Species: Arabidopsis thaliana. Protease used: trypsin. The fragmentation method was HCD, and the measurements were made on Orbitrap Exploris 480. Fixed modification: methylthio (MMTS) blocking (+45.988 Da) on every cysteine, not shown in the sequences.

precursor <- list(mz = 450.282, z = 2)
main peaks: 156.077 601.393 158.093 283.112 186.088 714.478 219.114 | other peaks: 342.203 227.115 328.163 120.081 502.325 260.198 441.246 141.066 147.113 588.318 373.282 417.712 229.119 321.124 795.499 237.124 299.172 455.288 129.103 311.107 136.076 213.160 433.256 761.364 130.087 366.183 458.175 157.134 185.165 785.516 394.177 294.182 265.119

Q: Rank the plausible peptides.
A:
1. NAIVEILK	0.99

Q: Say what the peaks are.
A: y1-H2O+ 129.103, y1-NH3+ 130.087, y1+ 147.113, a2+ 158.093, b2+ 186.088, y2+ 260.198, b3+ 299.172, int(IVE) 342.203, y3+ 373.282, int(IVEI) 455.288, y4+ 502.325, y5+ 601.393, y6+ 714.478, y7+ 785.516

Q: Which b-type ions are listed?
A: b2 and b3.